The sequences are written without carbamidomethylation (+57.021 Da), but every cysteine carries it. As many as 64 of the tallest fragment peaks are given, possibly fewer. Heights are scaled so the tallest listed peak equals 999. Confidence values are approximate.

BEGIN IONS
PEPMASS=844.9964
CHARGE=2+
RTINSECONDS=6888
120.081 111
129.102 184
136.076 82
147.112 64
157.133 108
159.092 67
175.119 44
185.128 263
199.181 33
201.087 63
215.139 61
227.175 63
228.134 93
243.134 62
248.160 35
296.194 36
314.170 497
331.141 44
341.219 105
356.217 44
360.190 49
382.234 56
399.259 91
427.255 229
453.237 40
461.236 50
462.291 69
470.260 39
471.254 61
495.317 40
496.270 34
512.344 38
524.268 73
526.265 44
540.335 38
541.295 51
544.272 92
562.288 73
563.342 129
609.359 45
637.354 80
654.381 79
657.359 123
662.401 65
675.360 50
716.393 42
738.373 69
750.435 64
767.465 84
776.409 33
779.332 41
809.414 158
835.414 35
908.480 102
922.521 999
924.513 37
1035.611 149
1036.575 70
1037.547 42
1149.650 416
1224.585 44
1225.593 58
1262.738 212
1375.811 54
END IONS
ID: LAELLNIPYVTTITK - near certain, 99%
Formula: C79H133N17O23 | Bonds covered: 11 of 14 | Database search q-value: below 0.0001 | From protein: Electron transfer flavoprotein subunit beta (BATR1942_12025, A0ABM5LZL8)
Peak annotations:
922.521 y_8
314.170 b_3
1149.650 y_10
185.128 b_2
427.255 b_4
1262.738 y_11
129.102 y_1-H2O
1035.611 y_9
563.342 y_5
157.133 a_2
341.219 int. LLN
228.134 int. LN
399.259 a_4
767.465 b_7
136.076 Imm-Y
637.354 b_6-NH3
654.381 b_6
562.288 int. PYVTT
462.291 y_4
662.401 y_6
147.112 y_1
750.435 b_7-NH3
201.087 int. AE
227.175 int. LL
243.134 int. EL
215.139 int. TI
1375.811 y_12
461.236 int. PYVT
360.190 int. PYV
356.217 int. ELL
470.260 int. ELLN
540.335 b_5
512.344 a_5
248.160 y_2
199.181 int. LL-CO
Likely interfering peptide: ENKVPFFGICLGMQVASIEYAR, 3+, precursor 843.76. Ions: y_1 175.119, b_4 471.254, y_6 738.373, y_7 809.414, y_8 908.480

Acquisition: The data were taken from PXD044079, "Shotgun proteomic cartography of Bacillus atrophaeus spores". Sample species: Bacillus atrophaeus ATCC 9372. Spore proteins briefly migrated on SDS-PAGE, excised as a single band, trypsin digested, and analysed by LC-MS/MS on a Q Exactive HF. Sample conditions: strain: ATCC 9372; material: spores; extract: SDS-PAGE single band, trypsin digest. For digestion, trypsin was used. The mass spectrometer was Q Exactive HF.